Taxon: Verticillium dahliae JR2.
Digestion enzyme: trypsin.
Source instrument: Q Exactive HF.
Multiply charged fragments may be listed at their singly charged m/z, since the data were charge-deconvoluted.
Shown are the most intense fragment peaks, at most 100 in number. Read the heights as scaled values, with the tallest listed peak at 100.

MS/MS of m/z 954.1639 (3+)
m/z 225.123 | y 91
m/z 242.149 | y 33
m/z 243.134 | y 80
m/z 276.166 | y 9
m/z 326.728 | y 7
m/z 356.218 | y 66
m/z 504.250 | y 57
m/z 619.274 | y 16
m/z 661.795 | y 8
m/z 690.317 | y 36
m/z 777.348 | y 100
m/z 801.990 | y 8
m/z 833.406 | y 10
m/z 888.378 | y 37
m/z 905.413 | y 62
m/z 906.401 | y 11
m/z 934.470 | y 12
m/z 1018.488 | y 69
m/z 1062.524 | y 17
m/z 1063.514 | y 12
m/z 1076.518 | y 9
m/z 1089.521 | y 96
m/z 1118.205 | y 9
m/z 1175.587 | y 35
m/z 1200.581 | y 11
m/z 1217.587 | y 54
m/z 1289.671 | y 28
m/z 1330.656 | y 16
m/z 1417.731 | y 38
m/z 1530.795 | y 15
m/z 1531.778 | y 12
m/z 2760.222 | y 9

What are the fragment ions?
276.166: y2
504.250: y4
619.274: y5
690.317: y6
777.348: y7
905.413: y8
1018.488: y9
1089.521: y10
1217.587: y11
1330.656: y12
243.134: b2
356.218: b3
1289.671: b12
1417.731: b13
888.378: y8-NH3
225.123: b2-H2O
242.149: int(QL)

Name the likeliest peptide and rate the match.
[Acetyl]-SILPADVHAELTQLLQALQSADNNTR - 99%

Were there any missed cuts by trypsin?
No missed sites.

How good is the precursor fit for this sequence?
The m/z should be 954.1648 in theory, so the error is -1.0 ppm.

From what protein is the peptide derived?
Importin N-terminal domain-containing protein (BJF96_g9020, A0AA45AI77), residues 2 to 27; number of other genes with the same peptide: 1.